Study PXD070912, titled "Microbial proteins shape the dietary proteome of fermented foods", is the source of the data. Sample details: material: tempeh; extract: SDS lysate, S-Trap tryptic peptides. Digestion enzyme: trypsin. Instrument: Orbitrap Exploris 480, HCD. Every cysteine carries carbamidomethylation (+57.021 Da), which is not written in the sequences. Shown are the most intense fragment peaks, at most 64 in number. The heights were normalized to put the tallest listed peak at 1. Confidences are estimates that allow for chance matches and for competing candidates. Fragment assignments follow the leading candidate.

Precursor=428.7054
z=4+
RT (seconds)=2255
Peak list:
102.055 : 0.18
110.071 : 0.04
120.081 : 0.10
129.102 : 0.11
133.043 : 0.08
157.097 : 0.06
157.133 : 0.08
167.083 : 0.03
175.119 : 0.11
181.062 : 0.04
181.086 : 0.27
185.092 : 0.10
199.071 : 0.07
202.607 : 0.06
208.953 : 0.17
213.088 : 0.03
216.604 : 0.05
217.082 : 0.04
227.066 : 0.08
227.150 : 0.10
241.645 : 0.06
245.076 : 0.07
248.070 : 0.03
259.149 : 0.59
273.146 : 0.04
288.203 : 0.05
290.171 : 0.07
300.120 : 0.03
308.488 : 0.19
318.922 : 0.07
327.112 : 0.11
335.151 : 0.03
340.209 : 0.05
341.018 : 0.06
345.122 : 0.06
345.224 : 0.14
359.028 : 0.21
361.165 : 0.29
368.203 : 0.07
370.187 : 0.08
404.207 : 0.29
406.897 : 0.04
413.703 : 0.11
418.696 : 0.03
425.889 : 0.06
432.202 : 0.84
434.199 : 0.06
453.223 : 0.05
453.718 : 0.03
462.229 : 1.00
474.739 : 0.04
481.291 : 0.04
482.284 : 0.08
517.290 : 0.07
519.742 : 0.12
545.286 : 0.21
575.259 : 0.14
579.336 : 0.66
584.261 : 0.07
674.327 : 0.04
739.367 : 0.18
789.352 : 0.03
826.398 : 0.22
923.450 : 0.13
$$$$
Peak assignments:
* 175.119 = y1 +R
* 288.203 = y2 +I
* 345.224 = y3 +G
* 482.284 = y4 +H
* 241.645 = y4++
* 579.336 = y5 +P
* 290.171 = y5++
* 739.367 = y6 +C
* 370.187 = y6++
* 826.398 = y7 +S
* 413.703 = y7++
* 923.450 = y8 +P
* 462.229 = y8++
* 308.488 = y8+++
* 519.742 = y9++ +D
* 584.261 = y10++ +E
* 361.165 = b3 +RGM[Oxidation]
* 181.086 = b3++
* 432.202 = b4 +A
* 216.604 = b4++
* 545.286 = b5 +I
* 273.146 = b5++
* 674.327 = b6 +E
* 789.352 = b7 +D
* 453.223 = y8-H2O++
* 453.718 = y8-NH3++
* 575.259 = y10-H2O++
* 368.203 = b4-CH4SO
* 481.291 = b5-CH4SO
* 404.207 = a4
* 517.290 = a5
* 157.097 = internal PS-CO
* 167.083 = internal PS-H2O
* 185.092 = internal PS
* 213.088 = internal DP
* 217.082 = internal ED-CO
* 227.066 = internal ED-H2O
* 245.076 = internal ED
* 248.070 = internal SC
* 300.120 = internal DPS
* 327.112 = internal PSC-H2O
* 345.122 = internal PSC
* 102.055 = imm. E
* 110.071 = imm. H
* 133.043 = imm. C(cam)
ID: RGM[Oxidation]AIEDPSCPHGIR (0.99)
Calculated mass: 1710.7930 Da
Share of listed intensity explained: 77%
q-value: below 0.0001
Neutral mass: 1710.792 Da
Stretches of unproven order: R1-M3